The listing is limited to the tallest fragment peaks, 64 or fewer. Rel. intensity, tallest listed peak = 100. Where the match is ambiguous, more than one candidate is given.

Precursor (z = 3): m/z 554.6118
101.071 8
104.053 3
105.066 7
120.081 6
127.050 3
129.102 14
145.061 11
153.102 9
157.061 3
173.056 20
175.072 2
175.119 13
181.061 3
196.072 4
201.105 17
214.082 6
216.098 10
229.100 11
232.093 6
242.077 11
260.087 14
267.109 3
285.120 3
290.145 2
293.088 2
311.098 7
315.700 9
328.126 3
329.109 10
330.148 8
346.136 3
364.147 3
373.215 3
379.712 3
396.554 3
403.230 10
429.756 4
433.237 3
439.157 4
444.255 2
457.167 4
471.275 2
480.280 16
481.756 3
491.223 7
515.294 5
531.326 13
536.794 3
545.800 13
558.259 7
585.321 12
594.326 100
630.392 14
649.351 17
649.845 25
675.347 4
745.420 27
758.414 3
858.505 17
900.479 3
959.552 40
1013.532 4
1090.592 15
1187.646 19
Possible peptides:
1. DGSSQPMTLDVKLDR	99%
Calculated mass: 1660.8090 Da | Explained intensity: 81% | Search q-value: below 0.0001 | Protein match: Trypsin-like protein serine protease typically periplasmic contain C-terminal PDZ domain-like protein (Amuc_0670, B2UPX2) | Protein positions: 358-372 | Species: Akkermansia muciniphila | Observed mass: 1660.814 Da | Residues whose order the peaks leave open: D1-G2, S4-Q5
What each peak is: immonium Q (101.071); immonium M (104.053); a2+ (145.061); int. SS-H2O (157.061); b2+ (173.056); int. SS (175.072); y1+ (175.119); int. PM-CO (201.105); int. SQ (216.098); int. PM (229.100); a3+ (232.093); b3-H2O+ (242.077); b3+ (260.087); y2+ (290.145); y5++ (315.700); b4-H2O+ (329.109); int. PMT (330.148); y6++ (373.215); y3+ (403.230); y7++ (429.756); b5-H2O+ (457.167); y8-H2O++ (471.275); y8++ (480.280); y4+ (531.326); y9-H2O++ (536.794); y9++ (545.800); int. PMTLD (558.259); y10-H2O++ (585.321); y10++ (594.326); y5+ (630.392); y11-H2O++ (649.351); y11-NH3++ (649.845); y6+ (745.420); y7+ (858.505); y8+ (959.552); y9+ (1090.592); y10+ (1187.646)

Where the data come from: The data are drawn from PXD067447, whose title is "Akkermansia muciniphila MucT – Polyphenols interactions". The sample was obtained from Akkermansia muciniphila ATCC BAA-835. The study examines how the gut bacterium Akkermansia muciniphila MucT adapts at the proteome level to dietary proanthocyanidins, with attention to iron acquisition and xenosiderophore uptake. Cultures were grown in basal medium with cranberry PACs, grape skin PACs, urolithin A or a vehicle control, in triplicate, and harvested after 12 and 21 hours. Conditions of this sample: strain: MucT (ATCC BAA-835); material: cells; medium: basal medium; treatment: vehicle control; time: 12 h. Protein digestion was performed with trypsin. Setup: Orbitrap Exploris 480, HCD.